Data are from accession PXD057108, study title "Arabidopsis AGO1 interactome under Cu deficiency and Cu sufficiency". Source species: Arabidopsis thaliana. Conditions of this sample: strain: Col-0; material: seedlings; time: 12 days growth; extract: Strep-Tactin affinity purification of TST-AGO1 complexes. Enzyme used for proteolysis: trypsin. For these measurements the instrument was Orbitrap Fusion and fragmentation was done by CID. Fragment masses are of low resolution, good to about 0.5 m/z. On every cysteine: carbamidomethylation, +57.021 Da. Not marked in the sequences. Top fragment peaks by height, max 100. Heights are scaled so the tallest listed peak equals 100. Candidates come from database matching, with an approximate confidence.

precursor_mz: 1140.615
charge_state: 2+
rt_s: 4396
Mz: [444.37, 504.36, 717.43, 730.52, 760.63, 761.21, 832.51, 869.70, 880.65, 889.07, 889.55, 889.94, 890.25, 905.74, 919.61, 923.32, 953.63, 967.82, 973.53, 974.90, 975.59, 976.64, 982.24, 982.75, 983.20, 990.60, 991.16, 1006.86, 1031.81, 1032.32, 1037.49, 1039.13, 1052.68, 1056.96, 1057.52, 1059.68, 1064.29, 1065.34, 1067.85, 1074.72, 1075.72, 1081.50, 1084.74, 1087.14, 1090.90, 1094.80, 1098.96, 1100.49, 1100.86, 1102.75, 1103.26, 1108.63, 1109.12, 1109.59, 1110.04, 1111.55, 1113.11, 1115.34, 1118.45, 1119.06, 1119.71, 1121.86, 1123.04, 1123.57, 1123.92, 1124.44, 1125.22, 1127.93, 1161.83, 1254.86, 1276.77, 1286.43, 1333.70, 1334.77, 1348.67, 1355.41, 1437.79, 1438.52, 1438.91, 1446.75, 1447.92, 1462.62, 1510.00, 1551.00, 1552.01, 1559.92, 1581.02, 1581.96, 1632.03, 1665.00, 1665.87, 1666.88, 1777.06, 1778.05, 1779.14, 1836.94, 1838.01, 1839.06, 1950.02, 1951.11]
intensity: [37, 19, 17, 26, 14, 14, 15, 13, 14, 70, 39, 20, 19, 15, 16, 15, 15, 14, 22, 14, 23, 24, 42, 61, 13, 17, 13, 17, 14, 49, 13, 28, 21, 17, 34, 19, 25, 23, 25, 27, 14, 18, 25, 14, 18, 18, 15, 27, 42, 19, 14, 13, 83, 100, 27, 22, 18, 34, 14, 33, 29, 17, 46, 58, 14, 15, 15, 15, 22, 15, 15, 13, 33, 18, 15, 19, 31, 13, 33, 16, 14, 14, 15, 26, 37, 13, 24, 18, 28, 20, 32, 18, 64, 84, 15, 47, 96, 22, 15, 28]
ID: GFIWPVAAYREFLNGDLIAK
Chance of being right: 99%
Molecular formula: C110H162N26O27; Calculated monoisotopic mass: 2279.2103 Da; Explained intensity: 27%; Bond coverage: 13 of 19; Observed mass: 2279.215 Da
Ion assignments: 444.37 -> y4, 504.36 -> b4, 730.52 -> y7, 889.07 -> y16 2+, 982.24 -> y17 2+, 990.60 -> y9, 1032.32 -> b18 2+, 1119.71 -> y10, 1161.83 -> b10, 1437.79 -> b12, 1438.91 -> y12, 1510.00 -> y13, 1551.00 -> b13, 1581.02 -> y14, 1581.96 -> y14 13C, 1665.00 -> b14, 1777.06 -> y16, 1778.05 -> y16 13C, 1836.94 -> b16, 1950.02 -> b17